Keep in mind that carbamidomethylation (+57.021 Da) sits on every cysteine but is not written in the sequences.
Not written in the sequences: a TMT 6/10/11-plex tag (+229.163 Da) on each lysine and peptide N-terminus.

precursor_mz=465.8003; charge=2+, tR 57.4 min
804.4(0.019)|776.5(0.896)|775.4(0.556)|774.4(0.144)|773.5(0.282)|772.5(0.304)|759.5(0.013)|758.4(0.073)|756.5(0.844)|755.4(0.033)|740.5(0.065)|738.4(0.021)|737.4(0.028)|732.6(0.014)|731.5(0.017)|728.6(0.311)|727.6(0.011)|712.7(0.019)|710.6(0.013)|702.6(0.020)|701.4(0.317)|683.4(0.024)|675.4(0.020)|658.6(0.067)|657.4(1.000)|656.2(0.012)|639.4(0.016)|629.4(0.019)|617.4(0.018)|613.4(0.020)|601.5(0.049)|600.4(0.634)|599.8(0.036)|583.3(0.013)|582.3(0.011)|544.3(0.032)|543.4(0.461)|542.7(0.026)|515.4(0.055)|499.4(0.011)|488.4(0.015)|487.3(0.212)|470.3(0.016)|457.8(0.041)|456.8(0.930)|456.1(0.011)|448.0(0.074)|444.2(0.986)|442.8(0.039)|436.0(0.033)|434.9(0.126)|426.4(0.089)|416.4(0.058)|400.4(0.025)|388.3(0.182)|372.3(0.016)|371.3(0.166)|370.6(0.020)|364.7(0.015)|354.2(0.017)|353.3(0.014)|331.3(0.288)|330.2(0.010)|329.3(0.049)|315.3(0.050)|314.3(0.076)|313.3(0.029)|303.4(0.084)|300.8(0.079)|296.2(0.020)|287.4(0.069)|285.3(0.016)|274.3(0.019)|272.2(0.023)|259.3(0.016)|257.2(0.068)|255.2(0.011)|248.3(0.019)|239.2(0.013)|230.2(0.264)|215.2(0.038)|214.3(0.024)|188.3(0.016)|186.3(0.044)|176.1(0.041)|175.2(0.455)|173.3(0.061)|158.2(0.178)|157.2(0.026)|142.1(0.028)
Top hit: TLVGGVR, confident
Modified residues: only the fixed ones
Elemental formula: C38[13C]4H76N11[15N]O11
Mass error: -0.1 ppm
Matched intensity: 58%
Bond coverage: 5 of 6
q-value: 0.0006
Protein match: 60S ribosomal protein L12-A (PAPYR_9600, A0ABQ8UAS1)
Organism: Paratrimastix pyriformis
Explained peaks: y1-H2O = 157.2; y1-NH3 = 158.2; y1 = 175.2; y2-NH3 = 257.2; a1 = 303.4; y3-H2O = 313.3; b1 or y3 = 331.3; y4-NH3 = 371.3; y4-NH3 isotope = 372.3; y4 = 388.3; a2 = 416.4; b2-H2O = 426.4; b2 = 444.2; prec-H2O 2+ = 456.8; y5 = 487.3; y5 isotope = 488.4; a3 = 515.4; b3 = 543.4; b3 isotope = 544.3; y6 = 600.4; y6 isotope = 601.5; b5 = 657.4; b6 = 756.5

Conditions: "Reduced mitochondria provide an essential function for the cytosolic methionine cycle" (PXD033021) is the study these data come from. Species: Paratrimastix pyriformis. Conditions of this sample: material: cells; tmt channels: differential centrifugation subcellular fractions (LOPIT). Digestion of the proteins employed trypsin. Instrument: Orbitrap Fusion, CID. MS2 resolution: low (0.5 m/z tolerance).